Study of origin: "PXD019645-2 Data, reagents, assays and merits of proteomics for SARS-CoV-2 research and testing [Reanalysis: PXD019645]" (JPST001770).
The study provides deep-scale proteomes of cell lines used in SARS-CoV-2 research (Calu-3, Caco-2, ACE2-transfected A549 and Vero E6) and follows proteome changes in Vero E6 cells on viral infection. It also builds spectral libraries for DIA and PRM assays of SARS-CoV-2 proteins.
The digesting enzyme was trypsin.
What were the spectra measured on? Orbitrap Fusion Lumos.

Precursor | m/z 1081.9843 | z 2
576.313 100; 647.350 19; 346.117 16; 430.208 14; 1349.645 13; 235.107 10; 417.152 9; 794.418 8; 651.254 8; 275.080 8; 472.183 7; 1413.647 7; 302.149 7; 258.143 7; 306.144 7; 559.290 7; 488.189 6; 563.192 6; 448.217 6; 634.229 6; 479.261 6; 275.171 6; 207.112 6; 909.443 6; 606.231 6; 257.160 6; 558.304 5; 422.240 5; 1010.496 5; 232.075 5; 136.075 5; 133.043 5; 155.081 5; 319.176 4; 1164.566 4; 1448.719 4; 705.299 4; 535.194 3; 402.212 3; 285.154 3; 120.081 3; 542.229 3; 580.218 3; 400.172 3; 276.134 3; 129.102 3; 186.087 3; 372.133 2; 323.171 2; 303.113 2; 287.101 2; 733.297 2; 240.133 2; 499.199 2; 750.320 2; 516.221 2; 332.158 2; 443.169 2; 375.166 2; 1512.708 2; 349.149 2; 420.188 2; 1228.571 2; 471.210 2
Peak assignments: 275.171: y2, 422.240: y3, 479.261: y4, 576.313: y5, 647.350: y6, 794.418: y7, 909.443: y8, 1010.496: y9, 1228.571: y11, 1413.647: y13, 1512.708: y14, 235.107: b2, 306.144: b3, 580.218: b5, 651.254: b6, 750.320: b7, 129.102: y1-H2O, 257.160: y2-H2O, 258.143: y2-NH3, 559.290: y5-NH3, 1164.566: y11-CH4SO, 1349.645: y13-CH4SO, 1448.719: y14-CH4SO, 563.192: b5-NH3, 634.229: b6-NH3, 733.297: b7-NH3, 207.112: a2, 155.081: PG internal, 186.087: NA internal, 232.075: AC[+57.0215] internal, 275.080: C[+57.0215]N internal, 276.134: FQ internal, 285.154: NAV internal, 302.149: PGF internal, 303.113: AAC[+57.0215] internal, 346.117: AC[+57.0215]N internal, 417.152: AAC[+57.0215]N internal, 430.208: PGFQ internal, 120.081: F immonium, 133.043: C(cam) immonium, 136.075: Y immonium
Best candidate: YAAC[+57.0215]NAVGQM[+15.9949]ATDFAPGFQK [99%]
PTMs: carbamidomethylation on C4 and oxidation on M10
Chemical formula: C94H139N25O30S2
Mass error: -1.0 ppm
Explained intensity: 82%
Bond coverage: 14 of 19
Observed mass: 2161.954 Da
Order not fixed by the main ion series: Y1-A2, C4-N5, G8-Q9, M10-A11, Q19-K20